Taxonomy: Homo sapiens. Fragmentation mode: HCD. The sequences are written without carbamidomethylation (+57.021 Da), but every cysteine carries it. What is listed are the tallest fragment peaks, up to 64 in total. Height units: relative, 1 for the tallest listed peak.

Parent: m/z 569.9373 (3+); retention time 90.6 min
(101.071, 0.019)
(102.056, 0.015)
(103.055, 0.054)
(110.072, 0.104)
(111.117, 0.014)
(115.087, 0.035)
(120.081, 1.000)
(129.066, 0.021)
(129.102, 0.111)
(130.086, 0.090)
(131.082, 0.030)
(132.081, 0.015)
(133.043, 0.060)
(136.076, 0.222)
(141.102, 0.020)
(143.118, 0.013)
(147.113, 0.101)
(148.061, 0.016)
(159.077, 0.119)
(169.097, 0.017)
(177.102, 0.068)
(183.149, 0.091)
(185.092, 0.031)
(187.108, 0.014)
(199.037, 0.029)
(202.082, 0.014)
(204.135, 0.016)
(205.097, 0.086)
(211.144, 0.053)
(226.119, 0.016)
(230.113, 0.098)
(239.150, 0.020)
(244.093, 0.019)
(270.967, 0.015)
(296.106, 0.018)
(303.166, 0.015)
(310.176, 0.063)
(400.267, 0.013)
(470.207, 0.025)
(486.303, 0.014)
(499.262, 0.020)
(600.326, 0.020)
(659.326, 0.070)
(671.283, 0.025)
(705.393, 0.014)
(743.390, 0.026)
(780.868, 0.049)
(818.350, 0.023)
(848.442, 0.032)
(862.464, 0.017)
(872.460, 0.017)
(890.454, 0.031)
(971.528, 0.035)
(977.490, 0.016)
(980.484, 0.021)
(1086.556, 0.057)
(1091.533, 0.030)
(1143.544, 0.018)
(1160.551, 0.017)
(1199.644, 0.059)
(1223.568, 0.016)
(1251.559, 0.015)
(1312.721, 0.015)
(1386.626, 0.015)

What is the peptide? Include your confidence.
FGADVRLMFSNCYK 99%

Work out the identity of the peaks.
  120.081 imm F
  136.076 imm Y
  129.102 y1-H2O
  147.113 y1
  130.086 y1-NH3
  205.097 b2
  659.326 y10²⁺
  177.102 a2
  310.176 y2
  133.043 imm C(cam)
  780.868 y13²⁺
  890.454 b8
  470.207 y3
  671.283 y5
  818.350 y6
  129.066 int GA
  101.071 int GA-CO
  244.093 int GAD
  862.464 a8
  202.082 int SN

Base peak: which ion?
m/z 120.081 is identified as imm F, representing the immonium ion of phenylalanine.